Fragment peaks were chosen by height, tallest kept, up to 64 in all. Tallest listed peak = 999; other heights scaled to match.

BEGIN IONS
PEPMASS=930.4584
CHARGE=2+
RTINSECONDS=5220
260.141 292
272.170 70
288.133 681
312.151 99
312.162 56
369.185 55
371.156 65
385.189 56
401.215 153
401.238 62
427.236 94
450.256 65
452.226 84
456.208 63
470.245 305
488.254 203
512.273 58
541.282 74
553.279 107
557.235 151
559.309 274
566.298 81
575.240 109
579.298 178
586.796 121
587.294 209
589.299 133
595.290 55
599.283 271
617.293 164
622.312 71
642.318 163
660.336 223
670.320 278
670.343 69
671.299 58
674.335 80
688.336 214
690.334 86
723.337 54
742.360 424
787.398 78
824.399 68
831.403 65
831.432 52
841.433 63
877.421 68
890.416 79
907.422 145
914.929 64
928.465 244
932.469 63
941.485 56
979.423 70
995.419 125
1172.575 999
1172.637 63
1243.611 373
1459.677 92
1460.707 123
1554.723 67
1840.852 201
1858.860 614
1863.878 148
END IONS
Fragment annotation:
450.256 → y4
579.298 → y5 +E
742.360 → y6 +Y
841.433 → y7 +V
928.465 → y8 +S
1172.575 → y10 +PF
586.796 → y10++
1243.611 → y11 +A
622.312 → y11++
1459.677 → y13 +SE
288.133 → b2 +TW
401.215 → b3 +L
488.254 → b4 +S
617.293 → b5 +E
688.336 → b6 +A
932.469 → b8 +PF
824.399 → y7-NH3
470.245 → b4-H2O
599.283 → b5-H2O
670.320 → b6-H2O
260.141 → a2
589.299 → a5
660.336 → a6
723.337 → internal-PFSVYE
Candidate sequences:
#1 TWLSEAPFSVYETTTK | very high, 99%
Modified residues: none
Molecular formula: C86H126N18O28
Calculated mass: 1858.8989 Da
Precursor error: +1.8 ppm
Explained intensity: 57%
Cleavages seen: 10 of 15
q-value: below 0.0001
Measured neutral mass: 1858.902 Da

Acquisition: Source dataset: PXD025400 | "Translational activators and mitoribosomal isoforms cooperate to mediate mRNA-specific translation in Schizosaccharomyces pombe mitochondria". The biological material was derived from Schizosaccharomyces pombe 927. Sample conditions: material: mitochondria; extract: anti-cMyc immunoprecipitate. Protease: trypsin. Source instrument: timsTOF Pro.